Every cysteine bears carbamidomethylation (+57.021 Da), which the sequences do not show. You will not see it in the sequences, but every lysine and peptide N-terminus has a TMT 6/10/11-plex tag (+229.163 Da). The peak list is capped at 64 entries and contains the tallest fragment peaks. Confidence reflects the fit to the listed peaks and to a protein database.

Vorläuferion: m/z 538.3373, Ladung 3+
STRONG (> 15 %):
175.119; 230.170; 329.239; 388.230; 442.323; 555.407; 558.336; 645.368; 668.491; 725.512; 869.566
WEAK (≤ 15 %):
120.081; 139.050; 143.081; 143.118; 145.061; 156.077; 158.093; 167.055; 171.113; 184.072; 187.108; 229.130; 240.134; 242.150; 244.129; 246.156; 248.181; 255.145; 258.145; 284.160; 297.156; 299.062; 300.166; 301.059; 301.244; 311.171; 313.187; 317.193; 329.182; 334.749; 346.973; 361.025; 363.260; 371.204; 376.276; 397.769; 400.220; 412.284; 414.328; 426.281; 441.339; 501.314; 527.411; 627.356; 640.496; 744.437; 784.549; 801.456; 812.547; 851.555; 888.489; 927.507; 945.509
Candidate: VIIIGSGVSGLAAAR (firm)
PTMs: only the fixed ones; Calculated mass: 1611.9875 Da; Mass error: +1.6 ppm; Bonds covered: 14 of 14; Protein: Lysine-specific histone demethylase 1A (KDM1A, O60341); Residues: 281-295; Organism: Homo sapiens; Precursor neutral mass: 1611.990 Da; Order not shown by the fragments: none
Matched peaks: 143.081 is int(AA) | 143.118 is int(IG-CO) | 145.061 is int(GS) | 158.093 is y(1)-NH3 | 171.113 is int(IG) | 175.119 is y(1) | 187.108 is int(VS) | 229.130 is y(2)-NH3 | 230.170 is cleaved tag | 240.134 is int(IGS-H2O) | 242.150 is int(GLA) | 244.129 is int(SGV) | 246.156 is y(2) | 258.145 is int(IGS) | 300.166 is y(3)-NH3 | 301.244 is a(1) | 313.187 is int(GLAA) | 317.193 is y(3) | 329.182 is int(SGLA) | 329.239 is b(1) | 371.204 is y(4)-NH3 | 388.230 is y(4) | 414.328 is a(2) | 442.323 is b(2) | 501.314 is y(5) | 527.411 is a(3) | 555.407 is b(3) | 558.336 is y(6) | 627.356 is y(7)-H2O | 640.496 is a(4) | 645.368 is y(7) | 668.491 is b(4) | 725.512 is b(5) | 744.437 is y(8) | 784.549 is a(6) | 801.456 is y(9) | 812.547 is b(6) | 851.555 is b(7)-H2O | 869.566 is b(7) | 888.489 is y(10) | 927.507 is y(11)-H2O | 945.509 is y(11)

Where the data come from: Source organism: Homo sapiens. Experimental condition: material: lung tissue; clinical group: never-smoker lung adenocarcinoma without EGFR or ALK alteration; extract: tryptic peptides, high-pH reversed-phase fraction, global proteome; fraction: 5. Protease for the digest: trypsin. MS/MS on Q Exactive, fragmentation by HCD.